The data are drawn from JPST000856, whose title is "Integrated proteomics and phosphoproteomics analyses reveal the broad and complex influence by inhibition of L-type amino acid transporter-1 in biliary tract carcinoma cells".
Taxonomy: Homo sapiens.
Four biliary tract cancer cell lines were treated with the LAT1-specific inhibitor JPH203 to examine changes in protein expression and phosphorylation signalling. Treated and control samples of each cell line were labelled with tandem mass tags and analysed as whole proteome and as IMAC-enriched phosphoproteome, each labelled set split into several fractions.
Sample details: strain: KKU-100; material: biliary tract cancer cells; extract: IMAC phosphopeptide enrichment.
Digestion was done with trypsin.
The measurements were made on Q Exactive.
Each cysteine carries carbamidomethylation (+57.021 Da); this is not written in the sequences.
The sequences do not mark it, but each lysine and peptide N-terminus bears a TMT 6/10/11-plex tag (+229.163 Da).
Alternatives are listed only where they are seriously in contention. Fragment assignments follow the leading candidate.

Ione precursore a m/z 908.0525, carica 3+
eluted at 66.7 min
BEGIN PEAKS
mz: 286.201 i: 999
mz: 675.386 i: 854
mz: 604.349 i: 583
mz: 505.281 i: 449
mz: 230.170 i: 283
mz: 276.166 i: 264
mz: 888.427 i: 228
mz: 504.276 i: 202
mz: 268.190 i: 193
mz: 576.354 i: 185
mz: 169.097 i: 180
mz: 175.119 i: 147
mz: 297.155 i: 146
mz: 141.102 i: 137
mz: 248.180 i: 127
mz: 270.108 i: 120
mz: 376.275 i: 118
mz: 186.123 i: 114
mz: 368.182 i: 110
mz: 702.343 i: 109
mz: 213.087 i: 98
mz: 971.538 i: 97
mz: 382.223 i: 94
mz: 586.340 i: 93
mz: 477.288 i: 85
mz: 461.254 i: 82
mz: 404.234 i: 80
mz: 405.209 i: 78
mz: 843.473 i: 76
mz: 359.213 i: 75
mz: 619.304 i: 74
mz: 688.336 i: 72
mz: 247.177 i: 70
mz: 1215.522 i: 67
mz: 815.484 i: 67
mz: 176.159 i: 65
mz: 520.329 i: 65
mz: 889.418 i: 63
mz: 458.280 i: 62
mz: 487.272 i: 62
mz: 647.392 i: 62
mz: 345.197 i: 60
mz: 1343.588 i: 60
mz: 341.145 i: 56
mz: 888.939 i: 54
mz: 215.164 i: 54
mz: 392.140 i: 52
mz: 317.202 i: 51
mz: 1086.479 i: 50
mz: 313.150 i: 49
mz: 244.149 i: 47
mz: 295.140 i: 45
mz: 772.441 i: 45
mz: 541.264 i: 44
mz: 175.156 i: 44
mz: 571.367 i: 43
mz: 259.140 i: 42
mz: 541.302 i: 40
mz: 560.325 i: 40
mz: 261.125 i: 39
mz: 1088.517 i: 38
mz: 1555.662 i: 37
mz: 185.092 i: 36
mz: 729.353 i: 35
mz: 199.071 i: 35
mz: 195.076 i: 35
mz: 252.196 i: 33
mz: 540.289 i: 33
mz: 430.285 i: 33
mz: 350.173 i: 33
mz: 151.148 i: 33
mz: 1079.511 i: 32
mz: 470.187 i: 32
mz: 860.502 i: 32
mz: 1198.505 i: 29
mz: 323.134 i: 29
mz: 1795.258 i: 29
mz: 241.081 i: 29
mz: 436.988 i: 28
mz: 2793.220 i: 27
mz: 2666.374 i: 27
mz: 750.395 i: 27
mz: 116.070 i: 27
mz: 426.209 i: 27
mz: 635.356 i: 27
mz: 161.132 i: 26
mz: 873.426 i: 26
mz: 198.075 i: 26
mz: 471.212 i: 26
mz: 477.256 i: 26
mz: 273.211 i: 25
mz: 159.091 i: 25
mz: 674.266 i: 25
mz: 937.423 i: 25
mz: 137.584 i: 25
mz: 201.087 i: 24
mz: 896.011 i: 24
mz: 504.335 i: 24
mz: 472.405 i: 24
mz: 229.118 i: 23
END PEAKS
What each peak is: 159.091 [imm(W)], 175.119 [y(1)], 230.170 [intact tag], 259.140 [y(2)-NH3], 270.108 [int(PDG)], 276.166 [y(2)], 297.155 [int(PAQ)], 317.202 [b(1)], 341.145 [int(QPD)], 404.234 [b(2)], 405.209 [y(3)], 470.187 [int(PDGAE)], 477.288 [a(3)], 487.272 [b(3)-H2O], 504.276 [y(4)], 505.281 [b(3)], 576.354 [a(4)], 586.340 [b(4)-H2O], 604.349 [b(4)], 619.304 [y(5)], 647.392 [a(5)], 675.386 [b(5)], 702.343 [y(6)-H3PO4], 772.441 [b(6)], 815.484 [a(7)], 843.473 [b(7)], 888.427 [y(7)-H3PO4], 971.538 [b(8)]
Top hit: SSTVAPAQPDGAES[Phospho]EWT[Phospho]DVETR, 0.99
Matched intensity: 50%; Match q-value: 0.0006; From protein: Kinesin-like protein KIF23 (KIF23, Q02241); Residues: 911-932; Protein's organism: Homo sapiens; Neutral mass: 2721.136 Da